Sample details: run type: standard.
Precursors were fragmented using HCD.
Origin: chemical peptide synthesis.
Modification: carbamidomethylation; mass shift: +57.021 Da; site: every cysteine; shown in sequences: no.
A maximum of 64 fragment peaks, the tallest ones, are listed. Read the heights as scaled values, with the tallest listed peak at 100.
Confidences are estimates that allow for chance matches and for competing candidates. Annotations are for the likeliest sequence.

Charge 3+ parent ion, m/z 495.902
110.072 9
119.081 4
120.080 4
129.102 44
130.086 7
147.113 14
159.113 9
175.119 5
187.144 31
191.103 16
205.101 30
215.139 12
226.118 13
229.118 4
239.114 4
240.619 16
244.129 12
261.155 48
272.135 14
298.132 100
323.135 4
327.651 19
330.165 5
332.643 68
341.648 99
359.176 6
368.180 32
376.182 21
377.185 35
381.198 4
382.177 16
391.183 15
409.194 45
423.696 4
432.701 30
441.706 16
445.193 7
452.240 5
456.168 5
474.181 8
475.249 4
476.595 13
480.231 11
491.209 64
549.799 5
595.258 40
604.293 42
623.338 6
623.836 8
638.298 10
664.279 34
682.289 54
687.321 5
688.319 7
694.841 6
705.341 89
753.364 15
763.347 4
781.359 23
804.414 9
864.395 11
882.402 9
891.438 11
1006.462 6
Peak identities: 298.132 b5^2, 341.648 b6^2, 705.341 y6, 332.643 b6-H2O^2, 491.209 y4, 682.289 b6, 261.155 y2, 409.194 b3, 129.102 y1-H2O, 604.293 y5, 595.258 b5, 664.279 b6-H2O, 187.144 internal-TI-CO, 432.701 b8-H2O^2, 205.101 b3^2, 781.359 b7, 376.182 y3, 240.619 b4^2, 382.177 b7-H2O^2, 441.706 b8^2, 753.364 a7, 391.183 b7^2, 272.135 b2, 147.113 y1, 244.129 y2-NH3, 215.139 internal-TI, 480.231 b4, 864.395 b8-H2O, 891.438 y8, 882.402 b8, 804.414 y7, 110.072 imm H, 474.181 y4-NH3, 130.086 y1-NH3, 688.319 y6-NH3, 445.193 internal-TIDD, 1006.462 y9, 330.165 internal-TID, 381.198 a3, 763.347 b7-H2O, 229.118 internal-ID
Best candidate: RDHADSVTIDDNK, almost certain
Modified residues: none; Molecular formula: C59H96N20O25; Monoisotopic mass: 1484.6855 Da; Cleavages seen: 11 of 12; Measured neutral mass: 1484.684 Da